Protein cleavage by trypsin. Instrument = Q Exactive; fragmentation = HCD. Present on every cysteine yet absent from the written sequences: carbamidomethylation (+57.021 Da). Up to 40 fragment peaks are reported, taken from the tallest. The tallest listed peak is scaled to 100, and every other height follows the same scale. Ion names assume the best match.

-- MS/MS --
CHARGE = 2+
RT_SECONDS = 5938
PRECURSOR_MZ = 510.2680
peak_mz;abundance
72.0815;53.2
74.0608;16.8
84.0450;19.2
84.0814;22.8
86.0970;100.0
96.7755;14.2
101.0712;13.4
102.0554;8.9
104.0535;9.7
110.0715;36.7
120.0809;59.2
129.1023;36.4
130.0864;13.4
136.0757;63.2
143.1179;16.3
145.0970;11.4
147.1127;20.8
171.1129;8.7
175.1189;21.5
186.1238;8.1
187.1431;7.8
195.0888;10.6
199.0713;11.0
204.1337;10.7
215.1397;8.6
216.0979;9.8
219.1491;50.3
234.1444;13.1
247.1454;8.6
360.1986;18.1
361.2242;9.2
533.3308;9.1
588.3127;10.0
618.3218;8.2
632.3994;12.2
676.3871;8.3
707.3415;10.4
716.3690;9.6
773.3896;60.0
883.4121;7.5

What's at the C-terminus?
R = arginine.

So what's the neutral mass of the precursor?
Mass (neutral) 1018.521 Da, computed as (m/z − 1.00728) × 2.

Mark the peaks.
72.0815 [immonium V], 84.0450 [immonium Q-NH3], 86.0970 [immonium L/I], 101.0712 [immonium Q], 120.0809 [immonium F], 175.1189 [y(1)+], 219.1491 [a(2)+], 247.1454 [b(2)+], 360.1986 [y(3)+], 588.3127 [y(5)+], 716.3690 [y(7)+], 773.3896 [y(8)+]

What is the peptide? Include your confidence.
#1 VFGGALDGQR (0.99)

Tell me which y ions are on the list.
y1, y3, y5, y7 and y8.

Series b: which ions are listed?
b2.